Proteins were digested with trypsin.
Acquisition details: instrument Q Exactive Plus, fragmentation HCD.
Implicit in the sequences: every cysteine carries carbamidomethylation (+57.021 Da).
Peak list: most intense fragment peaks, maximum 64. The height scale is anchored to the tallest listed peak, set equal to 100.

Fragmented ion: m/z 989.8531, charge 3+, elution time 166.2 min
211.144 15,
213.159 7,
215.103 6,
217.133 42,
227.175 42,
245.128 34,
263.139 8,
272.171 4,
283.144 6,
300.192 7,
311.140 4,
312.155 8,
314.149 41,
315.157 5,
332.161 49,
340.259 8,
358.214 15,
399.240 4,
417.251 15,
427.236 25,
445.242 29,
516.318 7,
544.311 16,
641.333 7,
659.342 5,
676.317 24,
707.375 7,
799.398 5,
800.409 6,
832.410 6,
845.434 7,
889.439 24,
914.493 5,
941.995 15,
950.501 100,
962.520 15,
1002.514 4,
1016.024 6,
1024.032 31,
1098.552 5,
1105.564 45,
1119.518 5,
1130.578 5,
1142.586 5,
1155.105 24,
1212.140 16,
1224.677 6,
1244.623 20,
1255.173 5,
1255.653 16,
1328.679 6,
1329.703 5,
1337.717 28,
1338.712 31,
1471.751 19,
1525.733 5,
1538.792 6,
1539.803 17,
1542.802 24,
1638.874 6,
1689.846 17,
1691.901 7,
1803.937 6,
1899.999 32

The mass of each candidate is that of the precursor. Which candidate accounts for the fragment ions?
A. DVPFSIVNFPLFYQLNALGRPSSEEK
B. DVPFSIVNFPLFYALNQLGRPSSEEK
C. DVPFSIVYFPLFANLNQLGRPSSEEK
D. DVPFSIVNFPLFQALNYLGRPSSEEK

Candidate C. Matches (b and y ions) = 12 for A, 14 for B, 20 for C and 11 for D.

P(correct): 0.90
Peak annotations: y6 = 676.317 | y7 = 832.410 | y8 = 889.439 | y9 = 1002.514 | y10 = 1130.578 | y11 = 1244.623 | y13 = 1471.751 | y14 = 1542.802 | y15 = 1689.846 | y15(2+) = 845.434 | y17 = 1899.999 | y17(2+) = 950.501 | y18(2+) = 1024.032 | y19(2+) = 1105.564 | y20(2+) = 1155.105 | y22(2+) = 1255.173 | y23(2+) = 1328.679 | b2 = 215.103 | b3 = 312.155 | b6 = 659.342 | y17-NH3(2+) = 941.995 | b6-H2O = 641.333 | int(PL) = 211.144 | int(IV) = 213.159 | int(PF-CO) = 217.133 | int(PF) = 245.128 | int(VY) = 263.139 | int(YF-CO) = 283.144 | int(SIV) = 300.192 | int(YF) = 311.140 | int(PFS-H2O) = 314.149 | int(PFS) = 332.161 | int(FPL) = 358.214 | int(PFSI) = 445.242 | int(PFSIV) = 544.311 | int(PFSIVY) = 707.375